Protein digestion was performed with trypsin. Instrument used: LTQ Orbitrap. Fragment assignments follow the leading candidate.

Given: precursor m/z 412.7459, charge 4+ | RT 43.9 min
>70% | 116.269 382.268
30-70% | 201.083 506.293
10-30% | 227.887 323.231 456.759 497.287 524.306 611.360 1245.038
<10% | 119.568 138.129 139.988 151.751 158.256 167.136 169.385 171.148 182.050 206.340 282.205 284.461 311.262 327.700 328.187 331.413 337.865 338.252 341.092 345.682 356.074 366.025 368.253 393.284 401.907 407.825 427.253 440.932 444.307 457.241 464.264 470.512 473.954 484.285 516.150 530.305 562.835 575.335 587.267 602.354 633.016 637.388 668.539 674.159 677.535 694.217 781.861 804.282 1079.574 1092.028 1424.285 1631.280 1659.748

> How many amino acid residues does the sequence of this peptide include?
The peptide has 15 residues.

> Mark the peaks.
575.335 [y5]; 456.759 [y8 2+ +SHL]; 506.293 [y9 2+ +V]; 337.865 [y9 3+]; 562.835 [y10 2+ +L]; 611.360 [y11 2+ +P]; 440.932 [y12 3+ +V]; 473.954 [y13 3+ +V]; 328.187 [b3 +DIV]; 427.253 [b4 +V]; 524.306 [b5 +P]; 637.388 [b6 +L]; 497.287 [y9-H2O 2+]; 602.354 [y11-H2O 2+]

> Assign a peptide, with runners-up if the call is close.
DIVVPLVSHLIDSLK - near certain, 99%

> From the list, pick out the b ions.
b3, b4, b5 and b6.

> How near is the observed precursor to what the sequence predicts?
Error in ppm: -3.8 (calculated m/z 412.7475).

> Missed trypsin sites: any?
Count: 0.